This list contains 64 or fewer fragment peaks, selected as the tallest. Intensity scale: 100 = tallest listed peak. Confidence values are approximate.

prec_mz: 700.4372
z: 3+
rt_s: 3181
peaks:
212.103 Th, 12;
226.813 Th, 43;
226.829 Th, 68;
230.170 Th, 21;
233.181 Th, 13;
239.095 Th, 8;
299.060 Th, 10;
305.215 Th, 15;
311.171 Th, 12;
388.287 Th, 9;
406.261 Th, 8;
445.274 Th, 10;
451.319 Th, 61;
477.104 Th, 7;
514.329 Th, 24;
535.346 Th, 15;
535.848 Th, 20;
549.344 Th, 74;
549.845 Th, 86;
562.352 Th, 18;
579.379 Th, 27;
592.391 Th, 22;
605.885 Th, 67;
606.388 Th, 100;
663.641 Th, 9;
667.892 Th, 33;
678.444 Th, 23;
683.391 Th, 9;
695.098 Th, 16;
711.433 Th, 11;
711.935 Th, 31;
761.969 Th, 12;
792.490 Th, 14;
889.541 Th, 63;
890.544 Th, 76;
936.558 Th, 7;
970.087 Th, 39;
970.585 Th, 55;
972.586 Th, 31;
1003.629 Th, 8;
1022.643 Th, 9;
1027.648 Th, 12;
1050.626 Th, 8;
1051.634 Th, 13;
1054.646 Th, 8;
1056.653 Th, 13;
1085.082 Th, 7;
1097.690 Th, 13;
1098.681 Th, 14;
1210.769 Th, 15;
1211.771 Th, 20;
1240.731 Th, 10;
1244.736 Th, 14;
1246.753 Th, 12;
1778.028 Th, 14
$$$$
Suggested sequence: [TMTpro]-TK[TMTpro]STALPNVQK[TMTpro]
How sure: 0.99
PTMs: a TMTpro tag on the N-terminus, a TMTpro tag on K2 and a TMTpro tag on K11
Elemental formula: C75[13C]21H166N18[15N]6O26
Monoisotopic mass: 2098.2932 Da
Precursor mass error: -1.6 ppm
Explained intensity: 46%
Bonds covered: 7 of 10
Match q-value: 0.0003
Organism: Bdellovibrio bacteriovorus
Neutral mass: 2098.290 Da
Order not fixed by the main ion series: K2-A5
Ion assignments:
tag ion 305.215
int. PNV 311.171
b1+ 406.261
y5++ 445.274
y1+ 451.319
b5++ 549.344
b5++ iso1 549.845
y2-NH3+ 562.352
y2+ 579.379
b6++ 605.885
b6++ iso1 606.388
y3+ 678.444
b8++ 711.433
y4+ 792.490
y5+ 889.541
b6+ 1210.769
b6+ iso1 1211.771

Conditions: Biological source: Bdellovibrio bacteriovorus HD100. Experimental condition: strain: HD100 and K-12 MG1655; material: cell pellet; genotype: wild type; medium: Ca/HEPES buffer. The digest was prepared with trypsin. Source instrument: Orbitrap Fusion Lumos.